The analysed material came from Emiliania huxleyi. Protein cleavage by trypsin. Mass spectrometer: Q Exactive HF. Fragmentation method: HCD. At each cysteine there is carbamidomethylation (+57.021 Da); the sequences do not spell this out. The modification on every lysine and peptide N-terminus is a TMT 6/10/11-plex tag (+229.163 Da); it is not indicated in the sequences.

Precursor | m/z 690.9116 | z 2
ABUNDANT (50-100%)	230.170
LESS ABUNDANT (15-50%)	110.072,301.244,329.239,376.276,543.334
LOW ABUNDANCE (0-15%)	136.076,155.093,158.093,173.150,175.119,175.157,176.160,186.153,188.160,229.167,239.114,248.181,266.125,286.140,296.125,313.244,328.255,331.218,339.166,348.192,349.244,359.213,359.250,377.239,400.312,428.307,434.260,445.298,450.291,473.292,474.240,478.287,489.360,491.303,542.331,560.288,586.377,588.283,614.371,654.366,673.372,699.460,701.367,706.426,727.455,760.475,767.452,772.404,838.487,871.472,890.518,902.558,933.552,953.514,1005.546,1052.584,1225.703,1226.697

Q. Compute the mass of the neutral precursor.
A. Computed: 1379.809 Da. Method: (m/z − 1.00728) × 2.

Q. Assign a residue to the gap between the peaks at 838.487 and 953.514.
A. A residue mass of 115.027, that of aspartate (D), matches the observed gap of 115.027.

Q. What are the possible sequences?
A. {"VVDALYDK": "99%"}

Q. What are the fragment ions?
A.
136.076,imm Y
230.170,cleaved tag
286.140,int VDA
301.244,a1
329.239,b1
348.192,int ALY
359.250,y1-NH3
376.276,y1
400.312,a2
428.307,b2
473.292,y2-H2O
491.303,y2
543.334,b3
586.377,a4
614.371,b4
654.366,y3
699.460,a5
727.455,b5
767.452,y4
838.487,y5
890.518,b6
953.514,y6
1005.546,b7
1052.584,y7